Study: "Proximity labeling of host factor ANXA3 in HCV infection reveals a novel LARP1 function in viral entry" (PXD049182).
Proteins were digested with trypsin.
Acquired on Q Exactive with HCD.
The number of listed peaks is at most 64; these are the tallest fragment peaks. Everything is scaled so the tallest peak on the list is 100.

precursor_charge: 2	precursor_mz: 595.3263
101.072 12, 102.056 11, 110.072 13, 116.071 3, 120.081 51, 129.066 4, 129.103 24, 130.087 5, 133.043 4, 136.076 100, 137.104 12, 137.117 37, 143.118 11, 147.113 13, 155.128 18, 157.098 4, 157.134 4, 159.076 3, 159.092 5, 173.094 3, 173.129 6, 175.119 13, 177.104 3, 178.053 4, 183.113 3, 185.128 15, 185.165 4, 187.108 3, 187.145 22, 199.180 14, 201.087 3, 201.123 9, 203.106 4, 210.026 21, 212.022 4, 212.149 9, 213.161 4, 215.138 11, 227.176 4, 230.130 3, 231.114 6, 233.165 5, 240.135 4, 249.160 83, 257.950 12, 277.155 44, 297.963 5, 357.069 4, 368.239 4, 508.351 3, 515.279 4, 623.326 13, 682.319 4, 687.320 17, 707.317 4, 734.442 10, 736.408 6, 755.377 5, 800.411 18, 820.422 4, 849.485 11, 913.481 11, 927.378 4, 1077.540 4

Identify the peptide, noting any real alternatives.
YIIIGDM(ox)GVGK(+8)
Assignment confidence: confident, 99%

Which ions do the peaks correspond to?
* 155.128 = y1
* 212.149 = y2
* 368.239 = y4
* 515.279 = y5
* 687.320 = y7
* 800.411 = y8
* 913.481 = y9
* 277.155 = b2
* 137.117 = y1-H2O
* 623.326 = y7-CH4SO
* 736.408 = y8-CH4SO
* 249.160 = a2
* 136.076 = Imm-Y

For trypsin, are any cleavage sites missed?
Count: 0.

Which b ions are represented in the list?
b2.